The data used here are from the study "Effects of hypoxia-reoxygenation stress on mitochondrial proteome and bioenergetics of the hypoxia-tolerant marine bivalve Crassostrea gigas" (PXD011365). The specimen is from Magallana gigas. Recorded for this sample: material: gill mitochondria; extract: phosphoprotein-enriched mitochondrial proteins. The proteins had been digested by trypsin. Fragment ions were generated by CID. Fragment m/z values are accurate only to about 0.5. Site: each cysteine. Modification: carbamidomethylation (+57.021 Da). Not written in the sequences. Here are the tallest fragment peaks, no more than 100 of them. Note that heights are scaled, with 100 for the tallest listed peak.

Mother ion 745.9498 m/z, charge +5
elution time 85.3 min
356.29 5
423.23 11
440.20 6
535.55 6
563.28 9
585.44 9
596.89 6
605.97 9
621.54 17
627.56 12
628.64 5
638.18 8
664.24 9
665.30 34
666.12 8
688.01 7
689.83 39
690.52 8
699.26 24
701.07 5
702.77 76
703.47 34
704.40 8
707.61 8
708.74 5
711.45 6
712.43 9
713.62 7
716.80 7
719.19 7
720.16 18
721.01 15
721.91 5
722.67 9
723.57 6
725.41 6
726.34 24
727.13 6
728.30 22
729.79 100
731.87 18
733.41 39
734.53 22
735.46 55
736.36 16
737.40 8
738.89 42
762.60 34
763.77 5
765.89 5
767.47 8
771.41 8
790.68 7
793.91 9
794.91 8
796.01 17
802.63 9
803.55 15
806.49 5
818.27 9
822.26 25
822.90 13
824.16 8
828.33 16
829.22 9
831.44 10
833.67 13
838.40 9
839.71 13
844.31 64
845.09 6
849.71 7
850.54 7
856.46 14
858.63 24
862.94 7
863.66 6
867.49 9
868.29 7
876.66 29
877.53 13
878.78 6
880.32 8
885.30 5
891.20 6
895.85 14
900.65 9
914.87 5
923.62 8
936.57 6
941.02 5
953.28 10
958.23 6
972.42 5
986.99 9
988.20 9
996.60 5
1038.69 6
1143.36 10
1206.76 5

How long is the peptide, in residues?
Residue count: 31.

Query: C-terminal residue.
Lysine, K.

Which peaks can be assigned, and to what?
423.23 y3
585.44 y9²⁺
627.56 y15³⁺
665.30 y16³⁺
762.60 y18³⁺
828.33 y6
829.22 y6 iso1
833.67 y20³⁺
838.40 b8-H2O
856.46 b8
867.49 b15²⁺
876.66 y14²⁺ or y21³⁺
1143.36 y18²⁺

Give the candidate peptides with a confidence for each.
ESHSSQLSDKENVYEIQFHAVKPEDM(ox)EEYLK (very strong, 99%)

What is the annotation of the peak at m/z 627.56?
m/z 627.56: y15³⁺, the last 15 residues (QFHAVKPEDMEEYLK), charge 3+.

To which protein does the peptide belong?
NIPSNAP domain-containing protein (A0A8W8KDJ5), residues 73 to 103 (other genes whose proteins hold it: 2).

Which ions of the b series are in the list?
b8 and b15.